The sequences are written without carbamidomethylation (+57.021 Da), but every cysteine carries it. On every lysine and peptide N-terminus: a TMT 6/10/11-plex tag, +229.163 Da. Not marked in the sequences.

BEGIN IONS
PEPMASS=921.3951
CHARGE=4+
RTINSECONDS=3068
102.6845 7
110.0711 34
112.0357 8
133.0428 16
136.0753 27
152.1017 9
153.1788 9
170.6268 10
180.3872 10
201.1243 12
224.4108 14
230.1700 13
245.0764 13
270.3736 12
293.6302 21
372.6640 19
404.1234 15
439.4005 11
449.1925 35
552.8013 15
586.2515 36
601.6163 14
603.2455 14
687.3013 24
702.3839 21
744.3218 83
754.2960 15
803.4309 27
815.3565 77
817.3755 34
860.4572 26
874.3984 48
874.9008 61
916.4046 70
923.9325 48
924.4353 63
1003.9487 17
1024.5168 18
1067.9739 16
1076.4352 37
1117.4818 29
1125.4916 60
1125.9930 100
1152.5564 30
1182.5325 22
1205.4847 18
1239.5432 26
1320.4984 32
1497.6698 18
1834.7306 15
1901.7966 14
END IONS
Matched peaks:
- 110.0711: immonium H
- 133.0428: immonium C(cam)
- 136.0753: immonium Y
- 230.1700: whole tag
- 245.0764: int(DE)
- 293.6302: y4++
- 372.6640: y6++
- 404.1234: int(CQD)
- 449.1925: y3
- 586.2515: y4
- 603.2455: y10++
- 687.3013: y5
- 702.3839: b4
- 744.3218: y6
- 803.4309: b5
- 815.3565: y7
- 817.3755: b12++
- 860.4572: b6
- 874.3984: b13++
- 874.9008: b13++ M+1
- 916.4046: y8
- 923.9325: b14++
- 924.4353: b14++ M+1
- 1003.9487: b15++
- 1067.9739: b16++
- 1076.4352: y9
- 1125.4916: b17++
- 1125.9930: b17++ M+1
- 1152.5564: b8
- 1205.4847: y10
- 1239.5432: b19++
- 1320.4984: y11
Rank 1: IQCATGYEQSEHNVCQDIDECTAGTHNCR
Certainty: secure
Chemical formula: C143[13C]4H229N46[15N]O56S4 | Precursor error: +0.3 ppm | Explained intensity: 81% | Backbone bonds with an ion: 19 of 28 | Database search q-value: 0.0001 | Source protein: EGF-like domain-containing protein (EFEMP1, A0ABI7VR07) | Location: 168-196 | Order not shown by the fragments: I1-A4, Y7-E8, Q9-H12, N27-R29

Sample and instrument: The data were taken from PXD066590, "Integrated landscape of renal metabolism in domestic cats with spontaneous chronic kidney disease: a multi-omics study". Source organism: Felis catus. Experimental condition: material: kidney medulla. The digest was prepared with trypsin. Measured on Orbitrap Fusion Lumos.